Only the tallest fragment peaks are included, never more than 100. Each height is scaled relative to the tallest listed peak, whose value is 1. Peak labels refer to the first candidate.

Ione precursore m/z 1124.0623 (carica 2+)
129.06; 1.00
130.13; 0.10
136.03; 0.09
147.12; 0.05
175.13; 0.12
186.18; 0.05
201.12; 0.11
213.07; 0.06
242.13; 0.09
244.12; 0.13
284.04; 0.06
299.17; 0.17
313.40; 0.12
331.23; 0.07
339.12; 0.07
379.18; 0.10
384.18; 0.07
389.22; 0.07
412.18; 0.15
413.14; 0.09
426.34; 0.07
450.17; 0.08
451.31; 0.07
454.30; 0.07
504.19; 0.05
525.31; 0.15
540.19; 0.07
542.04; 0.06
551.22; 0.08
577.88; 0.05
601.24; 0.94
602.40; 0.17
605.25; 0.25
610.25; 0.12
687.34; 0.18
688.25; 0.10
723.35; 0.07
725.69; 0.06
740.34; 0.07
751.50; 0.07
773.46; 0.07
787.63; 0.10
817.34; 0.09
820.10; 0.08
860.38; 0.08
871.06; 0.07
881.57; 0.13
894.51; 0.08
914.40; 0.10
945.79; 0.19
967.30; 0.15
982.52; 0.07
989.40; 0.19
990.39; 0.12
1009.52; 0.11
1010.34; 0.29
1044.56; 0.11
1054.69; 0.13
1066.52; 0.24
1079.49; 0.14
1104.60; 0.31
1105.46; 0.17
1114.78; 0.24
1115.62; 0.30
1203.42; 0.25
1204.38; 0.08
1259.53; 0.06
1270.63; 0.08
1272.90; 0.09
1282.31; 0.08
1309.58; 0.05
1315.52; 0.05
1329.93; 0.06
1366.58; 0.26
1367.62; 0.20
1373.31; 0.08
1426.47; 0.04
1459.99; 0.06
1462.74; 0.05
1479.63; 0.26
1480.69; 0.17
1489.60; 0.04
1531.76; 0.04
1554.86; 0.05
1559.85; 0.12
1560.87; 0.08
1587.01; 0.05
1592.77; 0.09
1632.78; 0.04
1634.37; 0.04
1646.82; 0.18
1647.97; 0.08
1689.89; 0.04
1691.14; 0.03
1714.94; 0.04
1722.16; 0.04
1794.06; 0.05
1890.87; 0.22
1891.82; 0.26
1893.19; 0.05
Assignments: y1 at 175.13, y4 at 504.19, y5 at 601.24, y7 at 773.46, y8 at 860.38, y9 at 989.40, y10 at 1104.60, y11 at 1203.42, y12 at 1366.58, y13 at 1479.63, y14 at 1592.77, y17 at 1890.87, y19++ at 1066.52, b4 at 454.30, b8 at 881.57, b9 at 1044.56, b14 at 1531.76, b15 at 1646.82, y13-NH3 at 1462.74, y15-NH3 at 1689.89, b3-H2O at 339.12, b7-NH3 at 751.50, a2 at 201.12, a4 at 426.34, Y immonium at 136.03, y9 isotope at 990.39, y10 isotope at 1105.46, y11 isotope at 1204.38, y12 isotope at 1367.62, y13 isotope at 1480.69, b15 isotope at 1647.97, y17 isotope at 1891.82
Proposed sequence: DLKPSNILYVDESGDPESIR
How sure: near certain, 99%
Error: +1.5 ppm | Cleavages seen: 15 of 19 | Precursor neutral mass: 2246.110 Da

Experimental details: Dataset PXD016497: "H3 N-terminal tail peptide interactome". The specimen is from Xenopus laevis. The sample: material: egg extract; extract: biotinylated H3.3 N-terminal tail peptide pull-down, streptavidin beads. Protein digestion was performed with trypsin. The instrument in this experiment was Orbitrap Fusion; ions were fragmented by HCD. The fragment scans are low resolution (about ±0.5 m/z).